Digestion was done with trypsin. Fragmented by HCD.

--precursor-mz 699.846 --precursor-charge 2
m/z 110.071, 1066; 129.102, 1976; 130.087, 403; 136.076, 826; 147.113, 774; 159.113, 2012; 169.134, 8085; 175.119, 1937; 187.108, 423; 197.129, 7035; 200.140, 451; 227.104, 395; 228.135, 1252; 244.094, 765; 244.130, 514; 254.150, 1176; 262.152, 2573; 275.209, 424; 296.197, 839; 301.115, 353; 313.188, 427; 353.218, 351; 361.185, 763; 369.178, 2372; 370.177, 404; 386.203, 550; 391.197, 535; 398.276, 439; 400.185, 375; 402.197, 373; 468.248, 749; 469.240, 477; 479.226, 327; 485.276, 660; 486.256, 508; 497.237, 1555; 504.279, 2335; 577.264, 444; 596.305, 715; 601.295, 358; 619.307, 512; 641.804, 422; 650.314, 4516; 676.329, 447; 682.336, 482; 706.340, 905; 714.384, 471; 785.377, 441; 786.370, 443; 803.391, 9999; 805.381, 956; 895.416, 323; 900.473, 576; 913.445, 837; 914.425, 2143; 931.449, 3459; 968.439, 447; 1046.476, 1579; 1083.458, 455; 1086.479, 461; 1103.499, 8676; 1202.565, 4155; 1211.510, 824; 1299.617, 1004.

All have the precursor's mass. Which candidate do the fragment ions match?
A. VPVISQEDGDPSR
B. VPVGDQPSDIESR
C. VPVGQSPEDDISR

Best fit: B
b and y ion matches: 8 for A, 20 for B and 10 for C.

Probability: 0.99
Peak identities: {"169.13": "a2", "175.12": "y1", "197.13": "b2", "244.09": "int DQ", "254.15": "int PVG", "262.15": "y2", "296.20": "b3", "301.12": "int GDQ", "353.22": "b4", "369.18": "int PVGD", "391.20": "y3", "400.19": "int VGDQ", "402.20": "y7++", "468.25": "b5", "497.24": "int PVGDQ", "504.28": "y4", "596.31": "b6", "601.30": "y5-H2O", "619.31": "y5", "641.80": "y12-NH3++", "650.31": "y12++", "676.33": "b7-NH3", "706.34": "y6", "785.38": "y7-H2O", "786.37": "y7-NH3", "803.39": "y7", "895.42": "b9", "913.45": "y8-H2O", "914.43": "y8-NH3", "931.45": "y8", "1046.48": "y9", "1086.48": "y10-NH3", "1103.50": "y10", "1202.57": "y11", "1299.62": "y12"}